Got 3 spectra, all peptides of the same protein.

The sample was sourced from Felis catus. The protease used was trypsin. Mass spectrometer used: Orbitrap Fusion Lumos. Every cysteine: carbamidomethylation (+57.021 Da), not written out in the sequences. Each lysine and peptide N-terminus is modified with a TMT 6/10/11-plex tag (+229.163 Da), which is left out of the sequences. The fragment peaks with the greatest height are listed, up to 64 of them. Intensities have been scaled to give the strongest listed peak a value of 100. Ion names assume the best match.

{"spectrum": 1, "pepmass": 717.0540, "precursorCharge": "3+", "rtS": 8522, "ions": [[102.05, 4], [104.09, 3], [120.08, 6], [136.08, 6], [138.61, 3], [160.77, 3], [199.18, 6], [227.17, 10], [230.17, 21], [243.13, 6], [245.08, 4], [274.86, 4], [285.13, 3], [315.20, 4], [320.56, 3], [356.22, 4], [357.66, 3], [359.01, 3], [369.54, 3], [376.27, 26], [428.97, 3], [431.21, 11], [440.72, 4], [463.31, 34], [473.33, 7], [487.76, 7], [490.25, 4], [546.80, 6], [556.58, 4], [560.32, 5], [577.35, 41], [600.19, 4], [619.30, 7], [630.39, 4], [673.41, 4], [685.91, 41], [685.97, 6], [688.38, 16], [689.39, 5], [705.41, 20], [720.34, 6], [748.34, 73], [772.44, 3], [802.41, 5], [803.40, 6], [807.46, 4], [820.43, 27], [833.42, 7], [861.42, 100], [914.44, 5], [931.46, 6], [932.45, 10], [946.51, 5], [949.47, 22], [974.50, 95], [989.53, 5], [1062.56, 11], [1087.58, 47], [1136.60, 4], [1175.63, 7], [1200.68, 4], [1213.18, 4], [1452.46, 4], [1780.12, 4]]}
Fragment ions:
102.05 → E immonium
199.18 → int(IL-CO)
227.17 → int(IL)
230.17 → tag ion
243.13 → int(EI)
245.08 → int(ED)
356.22 → int(EIL)
376.27 → y1
463.31 → y2
490.25 → b2
560.32 → y3-NH3
577.35 → y3
619.30 → b3
688.38 → y4-NH3
705.41 → y4
720.34 → a4
748.34 → b4
820.43 → y5
833.42 → a5
861.42 → b5
931.46 → y6-H2O
932.45 → y6-NH3
946.51 → a6
949.47 → y6
974.50 → b6
1062.56 → y7
1087.58 → b7
1175.63 → y8
Ranked matches: {"MEEEILLLEDQNSK": "99%"}

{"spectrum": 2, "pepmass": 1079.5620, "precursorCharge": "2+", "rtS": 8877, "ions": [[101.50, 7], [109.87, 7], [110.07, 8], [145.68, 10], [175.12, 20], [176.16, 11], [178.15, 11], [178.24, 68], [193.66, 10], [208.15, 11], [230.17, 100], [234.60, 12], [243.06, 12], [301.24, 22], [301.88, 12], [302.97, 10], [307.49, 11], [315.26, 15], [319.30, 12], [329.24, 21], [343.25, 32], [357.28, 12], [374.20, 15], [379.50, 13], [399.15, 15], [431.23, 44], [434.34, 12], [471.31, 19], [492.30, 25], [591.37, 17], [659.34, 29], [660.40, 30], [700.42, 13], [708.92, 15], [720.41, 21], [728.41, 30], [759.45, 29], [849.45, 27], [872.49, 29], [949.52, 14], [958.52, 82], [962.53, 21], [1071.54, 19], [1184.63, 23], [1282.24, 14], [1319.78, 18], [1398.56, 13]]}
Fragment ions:
175.12 → y1
230.17 → tag ion
315.26 → a1
343.25 → b1
431.23 → y3
471.31 → b2
659.34 → y5
700.42 → a4
728.41 → b4
1071.54 → b7
1184.63 → b8
Ranked matches: {"LQQELDDLTVDLDQQR": "99%"}

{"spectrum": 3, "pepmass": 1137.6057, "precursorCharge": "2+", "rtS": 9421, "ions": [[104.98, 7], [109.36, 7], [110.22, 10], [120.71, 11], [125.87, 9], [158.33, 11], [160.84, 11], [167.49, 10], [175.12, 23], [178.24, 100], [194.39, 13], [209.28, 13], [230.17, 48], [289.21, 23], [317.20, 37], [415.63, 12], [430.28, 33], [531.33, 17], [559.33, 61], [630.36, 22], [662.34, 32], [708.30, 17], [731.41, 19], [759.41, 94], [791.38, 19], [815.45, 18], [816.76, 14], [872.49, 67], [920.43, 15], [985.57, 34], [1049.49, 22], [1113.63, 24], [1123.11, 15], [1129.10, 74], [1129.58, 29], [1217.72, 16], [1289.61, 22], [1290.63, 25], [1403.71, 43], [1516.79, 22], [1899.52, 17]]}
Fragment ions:
175.12 → y1
230.17 → tag ion
289.21 → a1
317.20 → b1
430.28 → b2
531.33 → a3
559.33 → b3
630.36 → b4
662.34 → y6
731.41 → a5
759.41 → b5
791.38 → y7
872.49 → b6
920.43 → y8
985.57 → b7
1113.63 → b8
1129.10 → precursor-NH3++
Ranked matches: {"SLEAEILQLQEELASSER": "99%"}

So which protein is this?
Myosin heavy chain 10 (MYH10, A0ABI7Z1Y0).